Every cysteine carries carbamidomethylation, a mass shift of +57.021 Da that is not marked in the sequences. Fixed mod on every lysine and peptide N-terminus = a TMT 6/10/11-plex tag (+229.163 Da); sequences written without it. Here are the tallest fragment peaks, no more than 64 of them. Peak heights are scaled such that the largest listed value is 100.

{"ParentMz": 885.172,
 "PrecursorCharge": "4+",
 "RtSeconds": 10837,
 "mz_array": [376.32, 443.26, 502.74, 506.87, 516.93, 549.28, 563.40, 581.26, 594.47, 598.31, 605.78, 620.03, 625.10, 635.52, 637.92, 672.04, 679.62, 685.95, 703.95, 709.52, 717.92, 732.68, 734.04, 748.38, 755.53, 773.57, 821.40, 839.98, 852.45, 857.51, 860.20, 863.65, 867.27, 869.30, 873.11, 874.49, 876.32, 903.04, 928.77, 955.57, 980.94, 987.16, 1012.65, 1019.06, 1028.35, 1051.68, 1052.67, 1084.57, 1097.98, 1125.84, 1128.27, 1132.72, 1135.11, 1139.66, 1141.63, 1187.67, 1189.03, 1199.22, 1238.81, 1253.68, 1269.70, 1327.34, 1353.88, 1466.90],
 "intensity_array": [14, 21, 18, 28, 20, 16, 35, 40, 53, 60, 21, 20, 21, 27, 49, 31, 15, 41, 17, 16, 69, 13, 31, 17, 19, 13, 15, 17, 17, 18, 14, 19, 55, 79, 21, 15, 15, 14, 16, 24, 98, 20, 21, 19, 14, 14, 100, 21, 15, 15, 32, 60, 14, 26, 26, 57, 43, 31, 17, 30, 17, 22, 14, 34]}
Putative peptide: QENM(ox)HFEICPWSSYLTGAWKPDTEH
Probability correct: 0.99
PTMs: oxidation on M4
Intensity explained: 50%
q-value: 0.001
From protein: Adenosine deaminase (ADA, P00813)
Matched peaks: y16++ 1052.67; b20+++ 980.94; b9++ 717.92; y5+ 598.31; y17++ 1132.72; b8++ 637.92; y18++ 1189.03; y10++ 685.95; b24+++ 1128.27; b18++ 1199.22; y19++ 1253.68; y9++ 635.52; y7+ 1141.63; y6+ 955.57; y20++ 1327.34; b15++ 1084.57; b5++ 443.26; b6++ 516.93; y17+++ 755.53; b14-H2O++ 1019.06; a5+ 857.51; y9+ 1269.70; b4+ 748.38; b14++ 1028.35; b12++ 903.04; b16++ 1135.11; b22+++ 1051.68

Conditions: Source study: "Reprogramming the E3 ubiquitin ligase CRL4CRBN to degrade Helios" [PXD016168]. The specimen is from Homo sapiens. The sample: run type: fraction series; strain: Jurkat; material: cells; health: T-cell acute lymphoblastic leukemia cell line; time: 4 hours; tmt channels: vehicle (DMSO) x3, ALV1 1 µM, ALV2 1 µM; fraction: 11. The protease here was trypsin. Acquisition: CID on Orbitrap Fusion Lumos. Fragment masses are of low resolution, good to about 0.5 m/z.